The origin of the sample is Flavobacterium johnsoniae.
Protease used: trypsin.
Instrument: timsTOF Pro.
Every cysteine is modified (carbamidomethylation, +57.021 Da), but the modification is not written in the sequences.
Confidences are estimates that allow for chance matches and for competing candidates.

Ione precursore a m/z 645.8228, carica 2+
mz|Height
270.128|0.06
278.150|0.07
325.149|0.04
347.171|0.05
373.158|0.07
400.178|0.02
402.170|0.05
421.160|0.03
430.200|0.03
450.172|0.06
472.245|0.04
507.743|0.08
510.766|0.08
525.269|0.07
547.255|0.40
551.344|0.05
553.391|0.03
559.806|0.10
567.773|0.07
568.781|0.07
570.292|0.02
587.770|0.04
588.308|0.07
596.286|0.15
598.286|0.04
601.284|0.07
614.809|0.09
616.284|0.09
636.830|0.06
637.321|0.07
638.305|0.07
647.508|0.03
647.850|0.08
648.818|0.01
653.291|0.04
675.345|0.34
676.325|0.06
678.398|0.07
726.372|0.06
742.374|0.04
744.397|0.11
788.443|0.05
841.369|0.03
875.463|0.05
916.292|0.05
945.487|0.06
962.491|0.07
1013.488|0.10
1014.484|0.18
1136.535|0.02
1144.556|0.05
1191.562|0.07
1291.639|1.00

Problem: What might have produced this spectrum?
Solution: VGDGSSLKPGDMK, probability 99%

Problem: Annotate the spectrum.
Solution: 547.255 (y5) | 675.345 (y6) | 596.286 (y12 2+) | 744.397 (b8) | 1013.488 (b11) | 616.284 (b7) | 278.150 (y2) | 1191.562 (y12) | 962.491 (y9) | 567.773 (y11 2+) | 726.372 (b8-H2O) | 875.463 (y8) | 788.443 (y7) | 587.770 (y12-NH3 2+) | 598.286 (b7-H2O)

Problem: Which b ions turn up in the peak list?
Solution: b7, b8 and b11.